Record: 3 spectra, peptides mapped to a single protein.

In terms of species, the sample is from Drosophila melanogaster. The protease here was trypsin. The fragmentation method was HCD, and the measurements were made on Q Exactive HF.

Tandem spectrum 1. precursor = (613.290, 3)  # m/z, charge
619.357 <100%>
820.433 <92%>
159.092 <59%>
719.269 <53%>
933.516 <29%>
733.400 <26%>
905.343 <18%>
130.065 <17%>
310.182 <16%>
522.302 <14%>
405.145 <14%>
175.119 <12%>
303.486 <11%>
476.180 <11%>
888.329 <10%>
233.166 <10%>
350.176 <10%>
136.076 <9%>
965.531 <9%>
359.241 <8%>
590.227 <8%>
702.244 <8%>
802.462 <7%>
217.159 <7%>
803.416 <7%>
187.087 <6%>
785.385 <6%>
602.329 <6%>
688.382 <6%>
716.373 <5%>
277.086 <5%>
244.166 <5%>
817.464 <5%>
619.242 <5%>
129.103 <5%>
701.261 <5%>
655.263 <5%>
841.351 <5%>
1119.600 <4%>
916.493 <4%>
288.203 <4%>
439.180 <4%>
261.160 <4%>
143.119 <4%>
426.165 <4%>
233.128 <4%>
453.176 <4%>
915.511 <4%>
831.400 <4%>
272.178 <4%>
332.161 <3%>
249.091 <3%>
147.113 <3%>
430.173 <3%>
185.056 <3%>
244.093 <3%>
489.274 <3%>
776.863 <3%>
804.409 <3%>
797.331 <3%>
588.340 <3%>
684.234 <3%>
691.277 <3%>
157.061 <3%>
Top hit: M[Oxidation]EQANEWLSNPYALR, probability 99%
Peak labels:
619.357 <100%> "y5"
820.433 <92%> "y7"
159.092 <59%> "imm. W"
719.269 <53%> "b6"
933.516 <29%> "y8"
733.400 <26%> "y6"
905.343 <18%> "b7"
130.065 <17%> "?"
310.182 <16%> "y5^2"
522.302 <14%> "y4"
405.145 <14%> "b3"
175.119 <12%> "y1"
303.486 <11%> "?"
476.180 <11%> "b4"
888.329 <10%> "b7-NH3"
233.166 <10%> "?"
350.176 <10%> "?"
136.076 <9%> "imm. Y"
965.531 <9%> "?"
359.241 <8%> "y3"
590.227 <8%> "b5"
702.244 <8%> "b6-NH3"
802.462 <7%> "?"
217.159 <7%> "?"
803.416 <7%> "?"
187.087 <6%> "?"
785.385 <6%> "?"
602.329 <6%> "y5-NH3"
688.382 <6%> "?"
716.373 <5%> "y6-NH3"
277.086 <5%> "b2"
244.166 <5%> "?"
817.464 <5%> "?"
619.242 <5%> "?"
129.103 <5%> "?"
701.261 <5%> "b6-H2O"
655.263 <5%> "?"
841.351 <5%> "b7-CH4SO"
1119.600 <4%> "y9"
916.493 <4%> "y8-NH3"
288.203 <4%> "y2"
439.180 <4%> "?"
261.160 <4%> "?"
143.119 <4%> "?"
426.165 <4%> "?"
233.128 <4%> "?"
453.176 <4%> "?"
915.511 <4%> "y8-H2O"
831.400 <4%> "?"
272.178 <4%> "?"
332.161 <3%> "internal PYA"
249.091 <3%> "a2"
147.113 <3%> "?"
430.173 <3%> "internal NEW"
185.056 <3%> "?"
244.093 <3%> "internal NE"
489.274 <3%> "?"
776.863 <3%> "?"
804.409 <3%> "?"
797.331 <3%> "?"
588.340 <3%> "?"
684.234 <3%> "?"
691.277 <3%> "a6"
157.061 <3%> "?"

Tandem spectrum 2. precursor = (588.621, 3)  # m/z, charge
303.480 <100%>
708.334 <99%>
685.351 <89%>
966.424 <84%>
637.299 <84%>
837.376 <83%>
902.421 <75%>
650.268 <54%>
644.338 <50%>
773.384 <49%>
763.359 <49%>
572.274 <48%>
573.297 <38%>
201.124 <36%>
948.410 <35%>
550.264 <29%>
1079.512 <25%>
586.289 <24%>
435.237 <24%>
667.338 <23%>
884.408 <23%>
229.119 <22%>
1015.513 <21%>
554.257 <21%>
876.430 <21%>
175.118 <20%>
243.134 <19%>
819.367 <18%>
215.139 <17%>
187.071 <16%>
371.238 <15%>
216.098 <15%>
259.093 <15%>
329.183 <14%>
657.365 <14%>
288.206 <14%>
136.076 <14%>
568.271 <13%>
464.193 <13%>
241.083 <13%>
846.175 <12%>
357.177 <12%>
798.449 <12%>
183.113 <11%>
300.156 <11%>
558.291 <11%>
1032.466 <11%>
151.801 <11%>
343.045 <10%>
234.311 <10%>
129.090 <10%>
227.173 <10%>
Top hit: VEGASQLLEEASDM[Oxidation]LR, probability 99%
Peak labels:
303.480 <100%> "?"
708.334 <99%> "y6"
685.351 <89%> "b7"
966.424 <84%> "y8"
637.299 <84%> "y5"
837.376 <83%> "y7"
902.421 <75%> "y8-CH4SO"
650.268 <54%> "?"
644.338 <50%> "y6-CH4SO"
773.384 <49%> "y7-CH4SO"
763.359 <49%> "?"
572.274 <48%> "b6"
573.297 <38%> "y5-CH4SO"
201.124 <36%> "a2"
948.410 <35%> "y8-H2O"
550.264 <29%> "y4"
1079.512 <25%> "y9"
586.289 <24%> "?"
435.237 <24%> "y3"
667.338 <23%> "b7-H2O"
884.408 <23%> "?"
229.119 <22%> "b2"
1015.513 <21%> "y9-CH4SO"
554.257 <21%> "b6-H2O"
876.430 <21%> "?"
175.118 <20%> "y1"
243.134 <19%> "internal LE"
819.367 <18%> "y7-H2O"
215.139 <17%> "internal LE-CO"
187.071 <16%> "internal EG"
371.238 <15%> "y3-CH4SO"
216.098 <15%> "internal SQ"
259.093 <15%> "internal EE"
329.183 <14%> "a4"
657.365 <14%> "?"
288.206 <14%> "y2"
136.076 <14%> "?"
568.271 <13%> "?"
464.193 <13%> "?"
241.083 <13%> "internal EE-H2O"
846.175 <12%> "?"
357.177 <12%> "b4"
798.449 <12%> "b8"
183.113 <11%> "?"
300.156 <11%> "?"
558.291 <11%> "?"
1032.466 <11%> "?"
151.801 <11%> "?"
343.045 <10%> "?"
234.311 <10%> "?"
129.090 <10%> "?"
227.173 <10%> "?"

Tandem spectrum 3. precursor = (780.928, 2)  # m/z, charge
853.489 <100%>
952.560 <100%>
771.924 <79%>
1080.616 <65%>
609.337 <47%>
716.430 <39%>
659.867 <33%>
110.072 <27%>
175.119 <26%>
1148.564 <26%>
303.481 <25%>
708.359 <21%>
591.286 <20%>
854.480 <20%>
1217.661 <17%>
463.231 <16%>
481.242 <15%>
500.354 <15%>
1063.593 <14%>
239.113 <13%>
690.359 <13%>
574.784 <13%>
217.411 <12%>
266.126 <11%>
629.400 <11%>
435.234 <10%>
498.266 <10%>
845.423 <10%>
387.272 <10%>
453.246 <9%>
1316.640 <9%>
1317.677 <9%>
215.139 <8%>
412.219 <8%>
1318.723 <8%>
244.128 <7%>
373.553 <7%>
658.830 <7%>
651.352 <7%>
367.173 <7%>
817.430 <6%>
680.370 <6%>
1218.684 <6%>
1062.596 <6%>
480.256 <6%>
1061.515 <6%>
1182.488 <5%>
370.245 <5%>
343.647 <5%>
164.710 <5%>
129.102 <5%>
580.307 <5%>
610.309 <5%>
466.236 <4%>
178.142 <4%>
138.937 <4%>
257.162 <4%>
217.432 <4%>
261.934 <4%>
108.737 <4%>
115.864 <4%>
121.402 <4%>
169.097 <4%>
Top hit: ELTHQVHSEILVR, probability 99%
Peak labels:
853.489 <100%> "y7"
952.560 <100%> "y8"
771.924 <79%> "precursor-H2O^2"
1080.616 <65%> "y9"
609.337 <47%> "y10^2"
716.430 <39%> "y6"
659.867 <33%> "y11^2"
110.072 <27%> "imm. H"
175.119 <26%> "y1"
1148.564 <26%> "?"
303.481 <25%> "?"
708.359 <21%> "b6"
591.286 <20%> "b5-H2O"
854.480 <20%> "?"
1217.661 <17%> "y10"
463.231 <16%> "b4-H2O"
481.242 <15%> "b4"
500.354 <15%> "y4"
1063.593 <14%> "y9-NH3"
239.113 <13%> "internal TH"
690.359 <13%> "b6-H2O"
574.784 <13%> "?"
217.411 <12%> "?"
266.126 <11%> "internal HQ"
629.400 <11%> "y5"
435.234 <10%> "?"
498.266 <10%> "?"
845.423 <10%> "b7"
387.272 <10%> "y3"
453.246 <9%> "a4"
1316.640 <9%> "?"
1317.677 <9%> "?"
215.139 <8%> "a2"
412.219 <8%> "?"
1318.723 <8%> "y11"
244.128 <7%> "?"
373.553 <7%> "?"
658.830 <7%> "?"
651.352 <7%> "y11-NH3^2"
367.173 <7%> "internal THQ"
817.430 <6%> "a7"
680.370 <6%> "a6"
1218.684 <6%> "?"
1062.596 <6%> "y9-H2O"
480.256 <6%> "internal LTHQ"
1061.515 <6%> "b9"
1182.488 <5%> "?"
370.245 <5%> "y3-NH3"
343.647 <5%> "?"
164.710 <5%> "?"
129.102 <5%> "?"
580.307 <5%> "?"
610.309 <5%> "?"
466.236 <4%> "?"
178.142 <4%> "?"
138.937 <4%> "?"
257.162 <4%> "y2-NH3"
217.432 <4%> "?"
261.934 <4%> "?"
108.737 <4%> "?"
115.864 <4%> "?"
121.402 <4%> "?"
169.097 <4%> "?"

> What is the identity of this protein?
Vinculin (Vinc, O46037).

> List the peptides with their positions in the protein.
VEGASQLLEEASDMLR (80-95), ELTHQVHSEILVR (180-192), MEQANEWLSNPYALR (276-290).

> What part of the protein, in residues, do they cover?
Of the 961 residues in the protein, the peptides cover 44, or 5%.